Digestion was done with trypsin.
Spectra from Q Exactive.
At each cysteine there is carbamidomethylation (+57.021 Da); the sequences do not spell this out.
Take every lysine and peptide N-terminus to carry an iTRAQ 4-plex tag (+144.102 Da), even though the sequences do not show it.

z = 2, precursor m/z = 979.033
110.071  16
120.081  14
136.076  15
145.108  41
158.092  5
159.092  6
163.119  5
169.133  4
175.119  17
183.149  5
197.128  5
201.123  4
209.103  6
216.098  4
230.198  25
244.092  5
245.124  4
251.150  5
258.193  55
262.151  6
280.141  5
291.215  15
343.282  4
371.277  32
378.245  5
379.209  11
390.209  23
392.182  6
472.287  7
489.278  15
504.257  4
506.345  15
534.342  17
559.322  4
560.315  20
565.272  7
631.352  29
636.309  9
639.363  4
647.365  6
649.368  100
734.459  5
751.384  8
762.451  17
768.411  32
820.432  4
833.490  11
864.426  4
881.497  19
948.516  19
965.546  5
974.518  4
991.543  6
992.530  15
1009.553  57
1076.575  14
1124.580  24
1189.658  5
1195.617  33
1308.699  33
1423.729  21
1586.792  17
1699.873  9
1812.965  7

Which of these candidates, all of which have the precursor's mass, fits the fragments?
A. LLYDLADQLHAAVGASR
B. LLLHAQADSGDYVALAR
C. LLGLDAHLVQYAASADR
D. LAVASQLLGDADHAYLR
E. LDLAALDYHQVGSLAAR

A fits best. Series b and y, matched ions: 24 for A, 5 for B, 5 for C, 3 for D and 3 for E.

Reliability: near certain, 99%
Fragment ions: imm. H at 110.071, imm. Y at 136.076, cleaved tag at 145.108, y1-NH3 at 158.092, y1 at 175.119, HA internal at 209.103, GAS internal at 216.098, a1 at 230.198, DQ internal at 244.092, y2-NH3 at 245.124, LH internal at 251.150, b1 at 258.193, y2 at 262.151, HAA internal at 280.141, a2 at 343.282, b2 at 371.277, QLH internal at 379.209, y4 at 390.209, LYD internal at 392.182, y5 at 489.278, a3 at 506.345, b3 at 534.342, y6 at 560.315, y7 at 631.352, b4 at 649.368, a5 at 734.459, y8-NH3 at 751.384, b5 at 762.451, y8 at 768.411, b6 at 833.490, y9 at 881.497, b7 at 948.516, y10-H2O at 991.543, y10-NH3 at 992.530, y10 at 1009.553, b8 at 1076.575, y11 at 1124.580, b9 at 1189.658, y12 at 1195.617, y13 at 1308.699, y14 at 1423.729, y15 at 1586.792, y16 at 1699.873